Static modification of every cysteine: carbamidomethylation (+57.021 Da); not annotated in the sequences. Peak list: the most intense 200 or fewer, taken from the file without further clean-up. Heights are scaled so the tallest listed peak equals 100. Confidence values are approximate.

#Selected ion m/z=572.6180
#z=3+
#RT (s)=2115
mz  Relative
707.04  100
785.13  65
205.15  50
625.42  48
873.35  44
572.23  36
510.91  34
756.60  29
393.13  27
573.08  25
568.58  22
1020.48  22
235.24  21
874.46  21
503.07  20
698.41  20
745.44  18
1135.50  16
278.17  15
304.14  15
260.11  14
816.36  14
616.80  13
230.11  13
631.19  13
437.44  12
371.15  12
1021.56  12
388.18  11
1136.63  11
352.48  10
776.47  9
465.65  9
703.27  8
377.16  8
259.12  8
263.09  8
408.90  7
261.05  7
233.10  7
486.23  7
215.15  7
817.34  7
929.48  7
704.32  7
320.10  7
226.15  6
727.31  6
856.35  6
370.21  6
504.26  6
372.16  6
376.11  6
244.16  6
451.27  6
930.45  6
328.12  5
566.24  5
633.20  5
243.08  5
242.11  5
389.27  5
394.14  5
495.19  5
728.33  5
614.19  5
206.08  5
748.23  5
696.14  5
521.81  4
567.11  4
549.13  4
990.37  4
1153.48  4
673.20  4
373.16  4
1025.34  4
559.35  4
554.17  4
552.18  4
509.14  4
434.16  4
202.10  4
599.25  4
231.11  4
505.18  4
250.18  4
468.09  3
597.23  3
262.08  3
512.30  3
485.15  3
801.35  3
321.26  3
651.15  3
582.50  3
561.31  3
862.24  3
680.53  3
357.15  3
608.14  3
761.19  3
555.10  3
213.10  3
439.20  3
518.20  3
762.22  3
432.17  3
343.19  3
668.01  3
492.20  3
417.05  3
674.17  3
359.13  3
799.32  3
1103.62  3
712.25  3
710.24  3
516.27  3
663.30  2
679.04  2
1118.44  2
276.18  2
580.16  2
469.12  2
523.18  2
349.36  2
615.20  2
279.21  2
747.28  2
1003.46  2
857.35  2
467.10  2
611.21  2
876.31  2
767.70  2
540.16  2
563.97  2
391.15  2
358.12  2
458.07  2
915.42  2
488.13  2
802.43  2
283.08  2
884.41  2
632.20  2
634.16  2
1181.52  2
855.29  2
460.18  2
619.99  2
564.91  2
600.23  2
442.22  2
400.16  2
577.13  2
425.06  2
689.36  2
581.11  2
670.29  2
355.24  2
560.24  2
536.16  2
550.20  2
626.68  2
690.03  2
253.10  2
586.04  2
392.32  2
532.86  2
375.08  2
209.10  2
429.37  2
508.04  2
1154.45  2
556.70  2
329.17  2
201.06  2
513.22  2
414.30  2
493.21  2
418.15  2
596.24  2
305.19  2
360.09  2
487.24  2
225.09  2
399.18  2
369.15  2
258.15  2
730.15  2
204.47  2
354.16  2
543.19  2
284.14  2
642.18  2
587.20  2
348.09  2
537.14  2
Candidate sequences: {"FGVYNDFGANKDQLK": "99%"}
Backbone bonds with an ion: 12 of 14 | From protein: Chaperone protein HtpG (htpG, P46208) | Location: 389-403 | Organism: Bacillus subtilis | Neutral mass: 1714.832 Da | Order taken from the database: F1-G2, L14-K15
Assigned peaks: b2 = 205.15, y2 = 260.11, b3 = 304.14, y3-NH3 = 371.15, y3 = 388.18, y8++ = 437.44, b4 = 467.10, y4 = 503.07, y4 isotope = 504.26, y9++ = 510.91, y10++ = 568.58, y11++ = 625.42, y5 = 631.19, y5 isotope = 632.20, b6 = 696.14, y12++ = 707.04, y6 = 745.44, y13++ = 756.60, b14-H2O++ or y14-NH3++ = 776.47, y14++ or b14++ = 785.13, y7 = 816.36, y7 isotope = 817.34, y8 = 873.35, y8 isotope = 874.46, y9 = 1020.48, y9 isotope = 1021.56, y10 = 1135.50, y10 isotope = 1136.63

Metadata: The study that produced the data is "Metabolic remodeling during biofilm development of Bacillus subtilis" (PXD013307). The analysed material came from Bacillus subtilis subsp. subtilis NCIB 3610 = ATCC 6051 = DSM 10. Recorded for this sample: strain: NCIB 3610; material: pellicle biofilm cells; time: 32 h. Digestion was done with trypsin. Fragmentation was carried out by HCD. Fragment masses are of low resolution, good to about 0.5 m/z.